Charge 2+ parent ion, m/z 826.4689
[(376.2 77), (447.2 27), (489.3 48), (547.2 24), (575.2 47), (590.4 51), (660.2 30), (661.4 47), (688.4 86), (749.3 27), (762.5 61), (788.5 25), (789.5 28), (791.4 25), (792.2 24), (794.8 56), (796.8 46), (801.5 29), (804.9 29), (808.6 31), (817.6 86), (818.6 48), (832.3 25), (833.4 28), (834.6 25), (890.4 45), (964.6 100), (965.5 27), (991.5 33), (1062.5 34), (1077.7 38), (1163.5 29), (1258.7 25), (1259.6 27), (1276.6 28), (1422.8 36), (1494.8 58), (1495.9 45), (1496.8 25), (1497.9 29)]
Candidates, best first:
1. [TMT6plex]-GC[Carbamidomethyl]QLMATATLK[TMT6plex] (confidence 0.99)
Mass error: +1.8 ppm | Intensity explained: 64% | Protein: Serine/threonine-protein kinase MRCK beta (CDC42BPB, Q9Y5S2) | Measured neutral mass: 1650.923 Da | Order not fixed by the main ion series: G1-C2
Marked peaks:
[(376.2 77) [y1+], (447.2 27) [b2+], (489.3 48) [y2+], (547.2 24) [a3+], (575.2 47) [b3+], (590.4 51) [y3+], (660.2 30) [?], (661.4 47) [y4+], (688.4 86) [b4+], (749.3 27) [?], (762.5 61) [y5+], (788.5 25) [?], (789.5 28) [?], (791.4 25) [a5+], (792.2 24) [?], (794.8 56) [?], (796.8 46) [?], (801.5 29) [b5-H2O+], (804.9 29) [?], (808.6 31) [?], (817.6 86) [precursor-H2O++], (818.6 48) [?], (832.3 25) [?], (833.4 28) [y6+], (834.6 25) [?], (890.4 45) [b6+], (964.6 100) [y7+], (965.5 27) [y7+ 13C], (991.5 33) [b7+], (1062.5 34) [b8+], (1077.7 38) [y8+], (1163.5 29) [b9+], (1258.7 25) [b10-H2O+], (1259.6 27) [b10-NH3+], (1276.6 28) [b10+], (1422.8 36) [?], (1494.8 58) [?], (1495.9 45) [?], (1496.8 25) [?], (1497.9 29) [?]]

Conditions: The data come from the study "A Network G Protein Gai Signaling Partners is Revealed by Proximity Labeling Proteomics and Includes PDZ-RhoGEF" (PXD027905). The sample was taken from Homo sapiens. The enzyme used for digestion was trypsin. The measurements used Orbitrap Fusion as the mass spectrometer and CID for fragmentation. Expect fragment mass errors of up to 0.5 m/z.